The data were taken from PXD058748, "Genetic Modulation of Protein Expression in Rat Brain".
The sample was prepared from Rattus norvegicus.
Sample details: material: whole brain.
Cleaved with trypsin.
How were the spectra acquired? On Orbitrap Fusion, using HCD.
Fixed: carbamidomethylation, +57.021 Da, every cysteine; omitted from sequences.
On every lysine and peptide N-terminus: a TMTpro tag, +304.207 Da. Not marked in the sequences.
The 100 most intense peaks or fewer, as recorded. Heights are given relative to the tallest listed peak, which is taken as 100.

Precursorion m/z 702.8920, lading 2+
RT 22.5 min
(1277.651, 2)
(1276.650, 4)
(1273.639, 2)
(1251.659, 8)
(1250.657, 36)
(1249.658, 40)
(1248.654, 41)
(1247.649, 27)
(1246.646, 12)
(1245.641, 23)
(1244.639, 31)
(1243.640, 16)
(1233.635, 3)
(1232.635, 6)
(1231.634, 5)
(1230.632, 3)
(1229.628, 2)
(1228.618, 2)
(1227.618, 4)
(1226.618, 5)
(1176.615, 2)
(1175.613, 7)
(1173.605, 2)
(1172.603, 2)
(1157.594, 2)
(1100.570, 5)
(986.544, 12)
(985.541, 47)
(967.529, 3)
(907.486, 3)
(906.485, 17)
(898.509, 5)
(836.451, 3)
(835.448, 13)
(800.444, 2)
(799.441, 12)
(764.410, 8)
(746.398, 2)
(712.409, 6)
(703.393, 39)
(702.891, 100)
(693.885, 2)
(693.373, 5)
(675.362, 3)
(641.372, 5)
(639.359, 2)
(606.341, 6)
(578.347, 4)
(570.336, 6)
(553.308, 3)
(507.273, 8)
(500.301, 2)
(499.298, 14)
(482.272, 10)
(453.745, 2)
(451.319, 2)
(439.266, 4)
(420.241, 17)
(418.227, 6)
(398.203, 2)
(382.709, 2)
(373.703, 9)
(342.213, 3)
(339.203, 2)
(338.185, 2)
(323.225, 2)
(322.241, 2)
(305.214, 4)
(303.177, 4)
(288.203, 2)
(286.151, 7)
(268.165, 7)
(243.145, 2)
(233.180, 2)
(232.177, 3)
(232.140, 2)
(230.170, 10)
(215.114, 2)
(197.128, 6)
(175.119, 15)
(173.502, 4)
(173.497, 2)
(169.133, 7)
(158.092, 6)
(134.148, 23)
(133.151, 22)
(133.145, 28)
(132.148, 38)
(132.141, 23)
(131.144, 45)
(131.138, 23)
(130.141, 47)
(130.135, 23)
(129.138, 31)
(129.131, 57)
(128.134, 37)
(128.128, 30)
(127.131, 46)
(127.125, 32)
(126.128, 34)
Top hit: DSVSAAAPVAGR
Confidence: 99%
Modified residues: only the fixed ones; Chemical formula: C53[13C]7H102N16[15N]2O20; Calculated monoisotopic mass: 1403.7693 Da; Mass error: +0.1 ppm; Bonds covered: 10 of 11; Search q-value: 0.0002; Protein match: Rho GTPase-activating protein 17 (Arhgap17, Q99N37)
Peaks accounted for: 126.128: reporter; 127.125: reporter; 127.131: reporter; 128.128: reporter; 128.134: reporter; 129.131: reporter; 129.138: reporter; 130.135: reporter; 130.141: reporter; 131.138: reporter; 131.144: reporter; 132.141: reporter; 132.148: reporter; 133.145: reporter; 133.151: reporter; 134.148: reporter; 158.092: y1-NH3; 169.133: internal-PV-CO; 175.119: y1; 197.128: internal-PV; 215.114: y2-NH3; 232.140: y2; 268.165: internal-APV; 286.151: y3-NH3; 303.177: y3; 305.214: tag ion; 339.203: internal-AAPV; 420.241: b1; 482.272: y5-NH3; 499.298: y5; 500.301: y5 M+1; 507.273: b2; 553.308: y6-NH3; 570.336: y6; 578.347: a3; 606.341: b3; 641.372: y7; 675.362: b4-H2O; 693.373: b4; 693.885: precursor-H2O++; 702.891: precursor++; 703.393: precursor++ M+1; 712.409: y8; 746.398: b5-H2O; 764.410: b5; 799.441: y9; 800.444: y9 M+1; 835.448: b6; 836.451: b6 M+1; 898.509: y10; 906.485: b7; 907.486: b7 M+1; 967.529: y11-H2O; 985.541: y11; 986.544: y11 M+1